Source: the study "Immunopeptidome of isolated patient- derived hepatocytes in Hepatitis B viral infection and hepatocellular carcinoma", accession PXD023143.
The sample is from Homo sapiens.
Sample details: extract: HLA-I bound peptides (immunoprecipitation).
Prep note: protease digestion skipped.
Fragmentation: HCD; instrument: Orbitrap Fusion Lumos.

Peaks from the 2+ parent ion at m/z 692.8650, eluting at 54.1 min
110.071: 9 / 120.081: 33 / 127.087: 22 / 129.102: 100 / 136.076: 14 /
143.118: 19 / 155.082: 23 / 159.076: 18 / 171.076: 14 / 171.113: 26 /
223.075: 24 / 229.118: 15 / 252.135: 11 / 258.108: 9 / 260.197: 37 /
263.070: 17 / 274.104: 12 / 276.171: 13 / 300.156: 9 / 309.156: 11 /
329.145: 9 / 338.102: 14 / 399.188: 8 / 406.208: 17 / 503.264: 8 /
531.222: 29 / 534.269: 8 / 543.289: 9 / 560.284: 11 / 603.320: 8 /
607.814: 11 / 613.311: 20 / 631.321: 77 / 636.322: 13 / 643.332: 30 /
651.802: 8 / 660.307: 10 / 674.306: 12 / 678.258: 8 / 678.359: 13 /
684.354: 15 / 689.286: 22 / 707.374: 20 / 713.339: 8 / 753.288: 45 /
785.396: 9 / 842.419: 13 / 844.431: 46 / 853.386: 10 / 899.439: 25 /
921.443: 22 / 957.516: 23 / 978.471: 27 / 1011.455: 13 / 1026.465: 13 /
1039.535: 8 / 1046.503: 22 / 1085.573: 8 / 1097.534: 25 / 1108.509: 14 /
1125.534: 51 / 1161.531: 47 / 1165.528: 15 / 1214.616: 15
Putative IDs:
* VAEQLHNEGFKL [99%]
Theoretical neutral mass: 1383.7147 Da
Error: +0.6 ppm
Backbone bonds with an ion: 9 of 11
From protein: Carbamoyl-phosphate synthase [ammonia], mitochondrial (CPS1, P31327)
Location: 1377-1388
Species: Homo sapiens
Measured neutral mass: 1383.715 Da
Marked peaks:
110.071: 9 <imm(H)> / 120.081: 33 <imm(F)> / 127.087: 22 <none> / 129.102: 100 <none> / 136.076: 14 <none> /
143.118: 19 <a2> / 155.082: 23 <none> / 159.076: 18 <none> / 171.076: 14 <none> / 171.113: 26 <b2> /
223.075: 24 <none> / 229.118: 15 <none> / 252.135: 11 <none> / 258.108: 9 <none> / 260.197: 37 <y2> /
263.070: 17 <none> / 274.104: 12 <none> / 276.171: 13 <none> / 300.156: 9 <b3> / 309.156: 11 <none> /
329.145: 9 <int(AEQ)> / 338.102: 14 <none> / 399.188: 8 <none> / 406.208: 17 <none> / 503.264: 8 <none> /
531.222: 29 <none> / 534.269: 8 <none> / 543.289: 9 <y9^2+> / 560.284: 11 <none> / 603.320: 8 <none> /
607.814: 11 <y10^2+> / 613.311: 20 <none> / 631.321: 77 <none> / 636.322: 13 <none> / 643.332: 30 <y11^2+> /
651.802: 8 <none> / 660.307: 10 <none> / 674.306: 12 <none> / 678.258: 8 <none> / 678.359: 13 <b6> /
684.354: 15 <p-NH3^2+> / 689.286: 22 <none> / 707.374: 20 <y6> / 713.339: 8 <none> / 753.288: 45 <none> /
785.396: 9 <none> / 842.419: 13 <none> / 844.431: 46 <y7> / 853.386: 10 <none> / 899.439: 25 <none> /
921.443: 22 <b8> / 957.516: 23 <y8> / 978.471: 27 <b9> / 1011.455: 13 <none> / 1026.465: 13 <none> /
1039.535: 8 <none> / 1046.503: 22 <none> / 1085.573: 8 <y9> / 1097.534: 25 <a10> / 1108.509: 14 <b10-NH3> /
1125.534: 51 <b10> / 1161.531: 47 <none> / 1165.528: 15 <none> / 1214.616: 15 <y10>